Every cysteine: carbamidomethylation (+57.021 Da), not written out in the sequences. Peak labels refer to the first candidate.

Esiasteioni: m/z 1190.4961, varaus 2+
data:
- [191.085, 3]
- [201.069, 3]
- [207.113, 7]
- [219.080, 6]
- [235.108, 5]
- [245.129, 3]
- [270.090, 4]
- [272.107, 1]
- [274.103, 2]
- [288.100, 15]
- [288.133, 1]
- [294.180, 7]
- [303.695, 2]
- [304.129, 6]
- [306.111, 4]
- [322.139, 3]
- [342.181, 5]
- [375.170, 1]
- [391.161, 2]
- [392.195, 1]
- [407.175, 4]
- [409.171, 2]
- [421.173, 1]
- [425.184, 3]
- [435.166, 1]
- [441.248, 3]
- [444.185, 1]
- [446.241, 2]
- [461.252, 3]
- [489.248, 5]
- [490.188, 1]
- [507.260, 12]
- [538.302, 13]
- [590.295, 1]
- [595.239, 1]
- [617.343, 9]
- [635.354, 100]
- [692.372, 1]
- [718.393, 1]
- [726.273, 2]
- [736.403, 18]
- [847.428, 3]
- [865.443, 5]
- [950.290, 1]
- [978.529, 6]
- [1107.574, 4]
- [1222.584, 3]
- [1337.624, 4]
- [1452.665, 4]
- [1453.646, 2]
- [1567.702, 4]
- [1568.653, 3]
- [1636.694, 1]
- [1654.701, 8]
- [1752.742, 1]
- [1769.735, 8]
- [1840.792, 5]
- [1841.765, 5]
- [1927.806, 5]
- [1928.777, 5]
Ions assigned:
  294.180 y2
  441.248 y3
  538.302 y4
  635.354 y5
  736.403 y6
  865.443 y7
  978.529 y8
  1107.574 y9
  1222.584 y10
  1337.624 y11
  1452.665 y12
  1654.701 y14
  1769.735 y15
  1840.792 y16
  1927.806 y17
  219.080 b2
  306.111 b3
  726.273 b7
  718.393 y6-H2O
  847.428 y7-H2O
  1636.694 y14-H2O
  201.069 b2-H2O
  288.100 b3-H2O
  435.166 b4-H2O
  191.085 a2
  207.113 internal SF-CO
  235.108 internal SF
  245.129 internal PF
  274.103 internal SAD
  304.129 internal SSF-H2O
  322.139 internal SSF
  342.181 internal PPF
  392.195 internal PFF
  409.171 internal SSFS
  421.173 internal FSAD
  489.248 internal PPFF
ID: MSSFSADSDDDDELETPPFFK
Chance of being right: 99%
Theoretical neutral mass: 2378.9737 Da; Share of listed intensity explained: 79%; Bond coverage: 17 of 20; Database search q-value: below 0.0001; Protein match: Cell division protein FtsZ (ftsZ, A0AAX1K0U4); Neutral mass: 2378.978 Da

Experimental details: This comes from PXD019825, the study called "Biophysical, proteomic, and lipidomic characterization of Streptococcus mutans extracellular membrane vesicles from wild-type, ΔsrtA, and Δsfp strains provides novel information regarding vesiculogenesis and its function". Material from Streptococcus mutans serotype C was analysed. The sample was digested using trypsin. Run on Q Exactive HF.